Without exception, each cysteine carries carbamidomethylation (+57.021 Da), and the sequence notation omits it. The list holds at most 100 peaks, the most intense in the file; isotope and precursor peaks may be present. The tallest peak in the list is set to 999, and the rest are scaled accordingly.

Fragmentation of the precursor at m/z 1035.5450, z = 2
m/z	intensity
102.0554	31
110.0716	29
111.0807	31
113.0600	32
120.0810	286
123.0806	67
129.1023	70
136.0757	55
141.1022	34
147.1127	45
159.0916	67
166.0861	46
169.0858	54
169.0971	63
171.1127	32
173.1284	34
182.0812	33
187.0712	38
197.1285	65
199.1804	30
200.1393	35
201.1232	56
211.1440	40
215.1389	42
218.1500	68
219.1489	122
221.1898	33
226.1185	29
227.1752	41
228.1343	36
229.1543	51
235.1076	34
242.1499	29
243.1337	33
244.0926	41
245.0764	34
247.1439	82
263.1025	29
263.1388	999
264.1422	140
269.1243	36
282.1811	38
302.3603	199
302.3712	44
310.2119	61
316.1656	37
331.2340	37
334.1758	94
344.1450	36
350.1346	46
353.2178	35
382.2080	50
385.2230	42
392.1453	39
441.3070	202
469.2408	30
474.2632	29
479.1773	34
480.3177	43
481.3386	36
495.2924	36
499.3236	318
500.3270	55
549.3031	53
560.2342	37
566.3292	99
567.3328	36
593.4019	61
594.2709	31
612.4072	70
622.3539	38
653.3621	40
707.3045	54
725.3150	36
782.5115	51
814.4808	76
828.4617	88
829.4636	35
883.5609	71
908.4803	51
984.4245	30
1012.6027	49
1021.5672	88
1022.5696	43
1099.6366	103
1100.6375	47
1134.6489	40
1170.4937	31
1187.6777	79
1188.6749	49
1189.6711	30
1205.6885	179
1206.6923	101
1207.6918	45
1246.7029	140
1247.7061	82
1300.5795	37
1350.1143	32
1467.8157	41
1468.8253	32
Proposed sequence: FVSFDEVFSETGLLPAIAK (very high, 99%)
Modifications: none | Chemical formula: C98H148N20O29 | Calculated monoisotopic mass: 2069.0721 Da | Precursor error: +1.6 ppm | Bonds covered: 13 of 18 | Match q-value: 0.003 | From protein: Type 4 adapter protein IcmS (icmS, Q5ZYD0) | Residues whose order the peaks leave open: F1-V2, F4-E6, G12-L13, P15-A16
Labelled peaks: [(499.3236, "y5"), (120.0810, "imm(F)"), (1246.7029, "y12"), (219.1489, "a2"), (1099.6366, "y11"), (334.1758, "b3"), (1247.7061, "y12+i"), (247.1439, "b2"), (883.5609, "y9"), (129.1023, "y1-H2O"), (612.4072, "y6"), (218.1500, "y2"), (201.1232, "y2-NH3"), (500.3270, "y5+i"), (707.3045, "b6-H2O"), (782.5115, "y8"), (1012.6027, "y10"), (1100.6375, "y11+i"), (350.1346, "internal-SFD"), (147.1127, "y1"), (392.1453, "internal-FDE"), (282.1811, "internal-LPA"), (316.1656, "b3-H2O"), (331.2340, "y3"), (344.1450, "internal-DEV"), (725.3150, "b6"), (353.2178, "internal-PAIA"), (200.1393, "y2-H2O"), (479.1773, "internal-SFDE"), (102.0554, "imm(E)")]

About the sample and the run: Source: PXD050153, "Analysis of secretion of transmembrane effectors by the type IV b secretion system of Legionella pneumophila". Species sampled: Legionella pneumophila. The proteins were cleaved with trypsin. For these measurements the instrument was Q Exactive and fragmentation was done by HCD.